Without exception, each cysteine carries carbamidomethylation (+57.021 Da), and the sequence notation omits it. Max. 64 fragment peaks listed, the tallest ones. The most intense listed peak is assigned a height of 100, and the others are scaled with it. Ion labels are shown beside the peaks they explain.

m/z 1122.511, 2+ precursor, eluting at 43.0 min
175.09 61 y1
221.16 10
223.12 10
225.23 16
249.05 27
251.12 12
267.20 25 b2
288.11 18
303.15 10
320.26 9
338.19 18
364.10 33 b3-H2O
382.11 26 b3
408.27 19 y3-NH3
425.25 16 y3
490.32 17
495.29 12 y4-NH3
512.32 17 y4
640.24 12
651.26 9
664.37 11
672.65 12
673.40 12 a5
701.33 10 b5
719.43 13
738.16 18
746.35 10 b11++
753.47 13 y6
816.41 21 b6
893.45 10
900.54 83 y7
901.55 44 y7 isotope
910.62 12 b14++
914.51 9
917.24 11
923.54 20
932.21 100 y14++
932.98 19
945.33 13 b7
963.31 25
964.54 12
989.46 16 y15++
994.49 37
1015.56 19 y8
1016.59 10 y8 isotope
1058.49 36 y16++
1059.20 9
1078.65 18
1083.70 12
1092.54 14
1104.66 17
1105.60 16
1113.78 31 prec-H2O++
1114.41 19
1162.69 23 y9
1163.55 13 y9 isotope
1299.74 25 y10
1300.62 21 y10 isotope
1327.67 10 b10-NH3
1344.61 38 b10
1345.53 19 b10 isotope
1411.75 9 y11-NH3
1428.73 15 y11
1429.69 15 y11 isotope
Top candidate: EHDYRDEHFDFIQSHIR 99%
Modifications: none
Molecular formula: C99H138N30O31
Monoisotopic mass: 2243.0144 Da
Matched intensity: 64%
Backbone bonds with an ion: 13 of 16
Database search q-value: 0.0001
Protein: Cytoplasmic dynein 1 light intermediate chain 1 (DYNC1LI1, Q9Y6G9)
Species: Homo sapiens
Observed mass: 2243.007 Da
Stretches of unproven order: Y4-R5, I12-Q13, H15-I16

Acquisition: The sample was obtained from Homo sapiens. The sample: run type: fraction series; strain: HCCLM3; material: cultured cells; health: hepatocellular carcinoma; medium: DMEM with 10% fetal bovine serum; extract: whole-cell lysate tryptic peptides, high-pH reversed-phase fractionated; fraction: 3. Proteins were digested with trypsin. Recorded with HCD fragmentation (instrument: Q Exactive HF). The fragment scans are low resolution (about ±0.5 m/z).